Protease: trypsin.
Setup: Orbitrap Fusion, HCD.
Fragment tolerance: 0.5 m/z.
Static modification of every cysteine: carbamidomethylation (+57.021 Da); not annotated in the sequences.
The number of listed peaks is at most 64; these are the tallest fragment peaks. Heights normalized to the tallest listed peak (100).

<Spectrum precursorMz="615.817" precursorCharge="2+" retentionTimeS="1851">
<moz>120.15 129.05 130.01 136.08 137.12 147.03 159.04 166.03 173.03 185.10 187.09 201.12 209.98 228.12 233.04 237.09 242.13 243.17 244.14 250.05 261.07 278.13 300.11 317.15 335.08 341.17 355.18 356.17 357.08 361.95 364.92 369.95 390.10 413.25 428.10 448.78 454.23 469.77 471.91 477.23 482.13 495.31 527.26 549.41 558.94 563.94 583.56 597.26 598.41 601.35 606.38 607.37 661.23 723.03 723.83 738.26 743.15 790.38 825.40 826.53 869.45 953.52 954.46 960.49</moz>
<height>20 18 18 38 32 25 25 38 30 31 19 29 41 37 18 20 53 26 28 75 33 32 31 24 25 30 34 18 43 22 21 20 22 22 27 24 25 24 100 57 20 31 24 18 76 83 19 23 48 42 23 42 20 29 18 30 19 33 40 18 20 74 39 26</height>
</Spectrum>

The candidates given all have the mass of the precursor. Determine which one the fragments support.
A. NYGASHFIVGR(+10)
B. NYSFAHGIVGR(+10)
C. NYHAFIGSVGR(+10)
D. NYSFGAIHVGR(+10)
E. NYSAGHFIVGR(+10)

A, NYGASHFIVGR(+10). Matched b and y ions: 16 for A, 11 for B, 13 for C, 9 for D and 13 for E.

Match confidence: 99%
Fragment annotation:
120.15,immonium F
136.08,immonium Y
185.10,y1
242.13,y2
250.05,a2
261.07,b2-NH3
278.13,b2
317.15,b3-H2O
335.08,b3
341.17,y3
369.95,y6++
413.25,y7++
448.78,y8++
454.23,y4
477.23,y9++
495.31,b9++
558.94,y10++
601.35,y5
738.26,y6
825.40,y7
826.53,y7 isotope
953.52,y9
954.46,y9 isotope